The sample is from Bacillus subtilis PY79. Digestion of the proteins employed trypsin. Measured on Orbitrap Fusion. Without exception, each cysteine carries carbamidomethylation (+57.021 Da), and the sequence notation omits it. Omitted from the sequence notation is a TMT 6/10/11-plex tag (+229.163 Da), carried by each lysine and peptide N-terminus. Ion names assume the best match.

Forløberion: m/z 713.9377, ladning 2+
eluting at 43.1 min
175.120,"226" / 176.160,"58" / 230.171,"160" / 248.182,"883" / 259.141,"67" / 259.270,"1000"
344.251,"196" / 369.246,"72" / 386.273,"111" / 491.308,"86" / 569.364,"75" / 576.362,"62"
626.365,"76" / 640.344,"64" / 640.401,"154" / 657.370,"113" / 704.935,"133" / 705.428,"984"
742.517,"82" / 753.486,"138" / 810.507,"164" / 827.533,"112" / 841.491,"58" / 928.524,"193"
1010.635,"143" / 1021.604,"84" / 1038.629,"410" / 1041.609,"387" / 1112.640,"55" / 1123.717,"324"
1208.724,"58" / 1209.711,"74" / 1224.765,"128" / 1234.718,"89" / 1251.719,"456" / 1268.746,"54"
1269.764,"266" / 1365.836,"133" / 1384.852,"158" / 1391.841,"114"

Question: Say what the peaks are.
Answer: y1+ 175.120, y7+ 657.370, y9+ 841.491, y10+ 928.524, y11+ 1041.609, b1+ 386.273, b6+ 827.533, b8++ 491.308, b9+ 1038.629, b10++ 576.362, y2-NH3+ 259.141, y7-NH3+ 640.344, b3-NH3+ 569.364, b4-NH3+ 640.401, b5-NH3+ 753.486, b6-NH3+ 810.507, b9-NH3+ 1021.604, a9+ 1010.635, parent-H2O++ 704.935, parent-NH3++ 705.428, cleaved tag 230.171

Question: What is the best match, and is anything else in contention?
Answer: RLSALGPGGLTR
Match probability: 99%
Runners-up: none found

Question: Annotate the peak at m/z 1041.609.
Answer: Ion y11+ is the peak at m/z 1041.609: the last 11 residues (LSALGPGGLTR), charge 1+.

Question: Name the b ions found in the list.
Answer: b1, b6, b8, b9 and b10.

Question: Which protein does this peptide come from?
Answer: DNA-directed RNA polymerase subunit beta (rpoB, P37870), residues 485 to 496.

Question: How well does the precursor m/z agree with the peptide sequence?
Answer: The m/z calculates to 713.9382, so the error is -0.7 ppm.